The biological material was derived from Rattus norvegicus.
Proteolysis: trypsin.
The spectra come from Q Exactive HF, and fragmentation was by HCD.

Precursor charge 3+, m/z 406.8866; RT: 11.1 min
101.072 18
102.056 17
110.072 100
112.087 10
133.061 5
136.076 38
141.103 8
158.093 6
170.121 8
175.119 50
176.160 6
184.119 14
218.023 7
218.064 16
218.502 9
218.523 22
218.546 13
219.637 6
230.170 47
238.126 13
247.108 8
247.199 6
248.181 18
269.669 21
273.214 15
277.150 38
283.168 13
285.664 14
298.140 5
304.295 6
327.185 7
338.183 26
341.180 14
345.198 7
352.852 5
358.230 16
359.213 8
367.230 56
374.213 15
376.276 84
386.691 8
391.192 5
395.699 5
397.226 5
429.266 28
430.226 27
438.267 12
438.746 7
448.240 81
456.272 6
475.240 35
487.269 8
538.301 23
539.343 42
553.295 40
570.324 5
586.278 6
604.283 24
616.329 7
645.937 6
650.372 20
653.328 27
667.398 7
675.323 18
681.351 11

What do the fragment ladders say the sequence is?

For precursor m/z 406.8866 and charge 3+: neutral mass 1217.638 Da.

Stepping through the y ions from the C-terminus, beginning from water plus a proton (19.018):
y1 175.119: +156.101 = R
y2 338.183: +163.064 = Y
y4 538.301: +200.118 = a gap (could be L/I + S, or T + V, in either order)
y5 653.328: +115.027 = D
From: last y ion; to: whole peptide (MH+); difference: 565.32 = a gap of unknown composition

b series, read from the N-terminus, beginning at a proton (1.007):
b1 358.230: +357.223 = Q with the terminal +229.16
b2 429.266: +71.036 = A
b4 681.351: +252.085 = a gap (could be D + H, in either order)

Across the two ladders, b 429.266 to the complement of y 653.328: 137.06 = H

These steps get as far as (tmt)-QAHD[200.118 Da]YR, leaving the gaps open.

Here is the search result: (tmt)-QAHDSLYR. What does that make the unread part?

200.118 Da is SL, whose residues add up to 200.116.
Calculated mass 1217.636 Da; observed 1217.638 Da.

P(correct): 0.99
Assignments: imm(Q) at 101.07, imm(H) at 110.07, imm(R-NH3) at 112.09, imm(Y) at 136.08, y1-NH3 at 158.09, y1 at 175.12, whole tag at 230.17, y2 at 338.18, b4(2+) at 341.18, b1 at 358.23, y6-H2O(2+) at 386.69, y6(2+) at 395.70, b2 at 429.27, y4 at 538.30, y5 at 653.33, b4 at 681.35